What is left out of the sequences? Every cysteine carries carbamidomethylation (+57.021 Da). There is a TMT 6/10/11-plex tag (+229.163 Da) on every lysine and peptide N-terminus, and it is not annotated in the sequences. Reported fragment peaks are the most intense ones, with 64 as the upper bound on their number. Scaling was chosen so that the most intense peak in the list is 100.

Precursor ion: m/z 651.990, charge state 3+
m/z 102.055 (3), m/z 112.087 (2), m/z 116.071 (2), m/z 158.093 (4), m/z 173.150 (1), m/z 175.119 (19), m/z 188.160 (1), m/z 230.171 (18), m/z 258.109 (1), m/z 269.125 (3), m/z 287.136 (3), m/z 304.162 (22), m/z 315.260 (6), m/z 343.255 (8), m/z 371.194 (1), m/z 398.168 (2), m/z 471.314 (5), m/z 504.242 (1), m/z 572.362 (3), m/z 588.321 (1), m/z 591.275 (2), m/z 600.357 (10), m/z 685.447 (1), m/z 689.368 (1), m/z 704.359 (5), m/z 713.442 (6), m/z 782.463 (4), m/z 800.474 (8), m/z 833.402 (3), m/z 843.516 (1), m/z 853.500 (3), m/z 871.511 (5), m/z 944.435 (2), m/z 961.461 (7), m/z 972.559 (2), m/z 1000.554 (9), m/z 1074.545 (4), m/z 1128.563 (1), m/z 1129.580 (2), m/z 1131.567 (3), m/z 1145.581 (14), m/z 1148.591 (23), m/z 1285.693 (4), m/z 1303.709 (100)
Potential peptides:
  TQETPSAQM[+15.9949]EGFLNR (prob. 60%)
  none of these (prob. 40%)
Neutral mass: 1952.948 Da
Annotation: 175.119 is y1, 230.171 is tag ion, 158.093 is y1-NH3, 102.055 is E immonium, 112.087 is R-NH3 immonium, 588.321 is b3, 689.368 is b4

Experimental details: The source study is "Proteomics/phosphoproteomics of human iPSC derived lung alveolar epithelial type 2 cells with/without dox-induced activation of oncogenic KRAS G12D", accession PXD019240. Sample source (organism): Homo sapiens. The proteins underwent trypsin digestion. MS/MS acquired on Q Exactive HF-X. Processing: isotope clusters collapsed and converted to charge 1; other peaks left as measured.